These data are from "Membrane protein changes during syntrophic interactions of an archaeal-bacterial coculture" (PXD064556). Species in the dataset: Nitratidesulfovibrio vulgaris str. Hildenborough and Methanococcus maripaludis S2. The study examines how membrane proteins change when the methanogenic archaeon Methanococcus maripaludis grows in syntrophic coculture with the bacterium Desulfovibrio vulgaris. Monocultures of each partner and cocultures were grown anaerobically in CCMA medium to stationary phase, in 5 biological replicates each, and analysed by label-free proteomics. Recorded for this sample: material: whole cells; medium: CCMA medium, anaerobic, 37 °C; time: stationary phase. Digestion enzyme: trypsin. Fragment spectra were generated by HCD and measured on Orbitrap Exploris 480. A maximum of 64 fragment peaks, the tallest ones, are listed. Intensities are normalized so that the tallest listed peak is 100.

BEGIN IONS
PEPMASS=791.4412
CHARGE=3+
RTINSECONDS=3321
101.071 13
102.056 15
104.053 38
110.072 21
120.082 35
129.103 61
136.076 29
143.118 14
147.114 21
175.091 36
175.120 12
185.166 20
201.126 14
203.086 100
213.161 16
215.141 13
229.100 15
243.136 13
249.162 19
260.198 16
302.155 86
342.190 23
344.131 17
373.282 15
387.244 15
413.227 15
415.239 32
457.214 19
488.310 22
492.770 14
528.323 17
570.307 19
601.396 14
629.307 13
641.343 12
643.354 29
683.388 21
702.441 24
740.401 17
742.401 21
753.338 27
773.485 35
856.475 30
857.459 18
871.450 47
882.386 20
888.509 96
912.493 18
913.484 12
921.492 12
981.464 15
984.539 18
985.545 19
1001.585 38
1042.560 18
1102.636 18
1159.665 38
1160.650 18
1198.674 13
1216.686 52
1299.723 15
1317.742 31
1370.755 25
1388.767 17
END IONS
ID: MAVILDPMLATGGTLDATIDLLK
ID confidence: very strong
Runners-up: none
Source protein: Uracil phosphoribosyltransferase (upp, Q72DA4)
Position in protein: 125-147
Organism: Nitratidesulfovibrio vulgaris
Residues the ladder does not order: M1-A2
Annotated peaks: 147.11 y1, 260.20 y2, 373.28 y3, 488.31 y4, 601.40 y5, 702.44 y6, 773.49 y7, 387.24 y7^2, 888.51 y8, 1001.59 y9, 1102.64 y10, 1159.67 y11, 1216.69 y12, 1317.74 y13, 1388.77 y14, 203.09 b2, 302.16 b3, 415.24 b4, 528.32 b5, 643.35 b6, 740.40 b7, 871.45 b8, 984.54 b9, 129.10 y1-H2O, 1198.67 y12-H2O, 1299.72 y13-H2O, 1370.76 y14-H2O, 856.48 y17-H2O^2, 175.09 a2, 185.17 VI-CO internal, 213.16 VI internal, 215.14 TL internal, 229.10 PM internal, 344.13 DPM internal, 413.23 PMLA internal, 457.21 LDPM internal, 104.05 imm(M), 985.55 b9 M+1